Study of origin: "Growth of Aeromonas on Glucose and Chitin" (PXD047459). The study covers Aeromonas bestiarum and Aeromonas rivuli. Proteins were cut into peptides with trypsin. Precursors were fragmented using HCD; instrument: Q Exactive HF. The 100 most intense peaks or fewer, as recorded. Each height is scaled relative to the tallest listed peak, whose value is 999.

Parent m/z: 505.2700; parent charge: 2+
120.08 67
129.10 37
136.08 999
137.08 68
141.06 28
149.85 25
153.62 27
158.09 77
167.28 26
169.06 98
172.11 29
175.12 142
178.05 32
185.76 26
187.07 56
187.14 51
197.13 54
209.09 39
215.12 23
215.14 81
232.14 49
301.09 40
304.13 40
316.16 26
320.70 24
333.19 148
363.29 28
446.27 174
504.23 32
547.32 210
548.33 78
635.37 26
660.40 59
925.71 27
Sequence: EGYLTITGR
Estimated confidence: 99%
Other candidates: -
Mods: none
Molecular formula: C44H72N12O15
Error: +1.4 ppm
Matched intensity: 81%
Cleavages seen: 7 of 8
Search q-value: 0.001
Precursor neutral mass: 1008.525 Da
Residues whose order the peaks leave open: E1-G2
Interpreted peaks: 136.08 -> Imm-Y | 137.08 -> Imm-Y isotope | 158.09 -> y1-NH3 | 169.06 -> b2-H2O | 175.12 -> y1 | 187.07 -> b2 | 187.14 -> internal-LT-CO | 197.13 -> internal-LT-H2O | 215.12 -> y2-NH3 | 215.14 -> internal-LT | 232.14 -> y2 | 316.16 -> y3-NH3 | 333.19 -> y3 | 446.27 -> y4 | 547.32 -> y5 | 548.33 -> y5 isotope | 660.40 -> y6